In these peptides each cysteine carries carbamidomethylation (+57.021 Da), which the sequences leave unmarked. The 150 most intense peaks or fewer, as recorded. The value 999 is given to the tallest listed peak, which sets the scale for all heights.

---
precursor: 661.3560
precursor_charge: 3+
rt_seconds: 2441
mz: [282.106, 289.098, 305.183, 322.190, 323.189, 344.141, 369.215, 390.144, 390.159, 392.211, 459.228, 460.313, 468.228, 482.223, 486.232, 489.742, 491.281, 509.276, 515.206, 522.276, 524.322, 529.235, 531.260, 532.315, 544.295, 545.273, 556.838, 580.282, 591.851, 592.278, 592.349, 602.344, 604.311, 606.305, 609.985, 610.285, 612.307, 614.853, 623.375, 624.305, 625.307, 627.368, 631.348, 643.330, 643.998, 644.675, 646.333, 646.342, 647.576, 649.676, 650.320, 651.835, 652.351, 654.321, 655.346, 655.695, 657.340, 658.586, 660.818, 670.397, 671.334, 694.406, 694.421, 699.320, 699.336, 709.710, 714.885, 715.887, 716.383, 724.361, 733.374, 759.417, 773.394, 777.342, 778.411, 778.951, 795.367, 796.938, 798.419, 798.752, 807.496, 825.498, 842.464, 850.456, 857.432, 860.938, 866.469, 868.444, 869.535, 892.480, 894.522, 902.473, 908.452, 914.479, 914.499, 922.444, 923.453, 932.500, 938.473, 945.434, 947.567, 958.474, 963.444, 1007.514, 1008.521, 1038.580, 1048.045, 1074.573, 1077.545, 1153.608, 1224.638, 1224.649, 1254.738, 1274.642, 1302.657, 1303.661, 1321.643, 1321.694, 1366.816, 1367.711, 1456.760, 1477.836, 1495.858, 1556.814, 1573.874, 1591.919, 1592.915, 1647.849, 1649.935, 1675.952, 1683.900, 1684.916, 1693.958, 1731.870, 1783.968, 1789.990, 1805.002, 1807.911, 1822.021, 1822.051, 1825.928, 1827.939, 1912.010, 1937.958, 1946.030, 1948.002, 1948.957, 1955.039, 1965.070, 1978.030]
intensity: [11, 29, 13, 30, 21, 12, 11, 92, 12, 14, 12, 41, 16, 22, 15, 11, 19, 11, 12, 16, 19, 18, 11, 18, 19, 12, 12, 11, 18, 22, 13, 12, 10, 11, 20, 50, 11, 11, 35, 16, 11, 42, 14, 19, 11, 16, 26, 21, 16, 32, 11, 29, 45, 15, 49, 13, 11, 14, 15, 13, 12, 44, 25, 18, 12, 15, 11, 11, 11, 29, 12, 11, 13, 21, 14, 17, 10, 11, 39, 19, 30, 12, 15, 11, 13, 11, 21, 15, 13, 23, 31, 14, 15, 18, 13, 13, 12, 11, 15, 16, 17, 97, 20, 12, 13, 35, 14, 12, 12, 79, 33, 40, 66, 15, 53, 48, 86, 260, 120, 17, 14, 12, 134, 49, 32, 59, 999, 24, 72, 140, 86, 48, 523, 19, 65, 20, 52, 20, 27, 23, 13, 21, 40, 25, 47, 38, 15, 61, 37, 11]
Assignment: CQTPELAAEITVQPIRR (prob. 0.99)
Formula: C84H144N26O27S | Theoretical neutral mass: 1981.0415 Da | Intensity explained: 40% | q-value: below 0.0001 | From protein: Uroporphyrinogen decarboxylase (hemE, A0A3M7LEF6) | Species: Chryseobacterium nematophagum | Observed mass: 1981.046 Da | Residues whose order the peaks leave open: A8-I10, T11-R17
What each peak is: 289.098: b2, 390.144: b3, 591.851: y10++, 592.349: y10++ isotope, 627.368: y11++, 655.346: p-H2O+++, 869.535: y7, 1366.816: y12, 1477.836: y13-H2O, 1495.858: y13, 1592.915: y14, 1675.952: y15-H2O, 1693.958: y15, 1805.002: y16-NH3, 1822.021: y16

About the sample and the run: Derived from Chryseobacterium nematophagum. Digestion enzyme: trypsin. Instrument for these spectra: timsTOF HT.